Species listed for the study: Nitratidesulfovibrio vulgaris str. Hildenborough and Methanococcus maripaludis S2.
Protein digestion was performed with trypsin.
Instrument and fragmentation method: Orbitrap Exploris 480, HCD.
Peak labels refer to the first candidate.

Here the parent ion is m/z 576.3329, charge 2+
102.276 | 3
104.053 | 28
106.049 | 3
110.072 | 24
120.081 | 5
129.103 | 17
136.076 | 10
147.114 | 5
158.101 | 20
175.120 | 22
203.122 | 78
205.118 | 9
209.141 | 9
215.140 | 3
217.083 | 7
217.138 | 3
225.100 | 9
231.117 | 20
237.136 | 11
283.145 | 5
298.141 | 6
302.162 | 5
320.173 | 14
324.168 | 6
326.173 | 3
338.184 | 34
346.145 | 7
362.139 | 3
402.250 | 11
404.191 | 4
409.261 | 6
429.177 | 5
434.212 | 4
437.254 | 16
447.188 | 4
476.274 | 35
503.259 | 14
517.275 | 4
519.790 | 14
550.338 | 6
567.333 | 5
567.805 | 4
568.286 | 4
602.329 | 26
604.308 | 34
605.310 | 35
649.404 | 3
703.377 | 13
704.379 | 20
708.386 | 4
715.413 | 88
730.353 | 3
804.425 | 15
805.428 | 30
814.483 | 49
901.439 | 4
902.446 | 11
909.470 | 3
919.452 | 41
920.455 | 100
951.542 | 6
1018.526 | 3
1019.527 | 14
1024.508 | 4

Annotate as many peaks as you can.
175.120 = y_1, 404.191 = y_3, 503.259 = y_4, 602.329 = y_5, 715.413 = y_6, 814.483 = y_7, 951.542 = y_8, 476.274 = y_8++, 519.790 = y_9++, 338.184 = b_3, 437.254 = b_4, 550.338 = b_5, 649.404 = b_6, 320.173 = b_3-H2O, 409.261 = a_4, 567.333 = precursor-H2O++, 324.168 = internal-SHV, 110.072 = imm. H

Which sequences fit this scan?
1. LSHVLVVNDR | high
Probable second peptide in the scan: MVDTVSDQVR, 2+, precursor 575.29. Ions: 231.117 = b_2, 346.145 = b_3, 402.250 = y_3, 517.275 = y_4, 604.308 = y_5, 703.377 = y_6, 804.425 = y_7, 919.452 = y_8, 1018.526 = y_9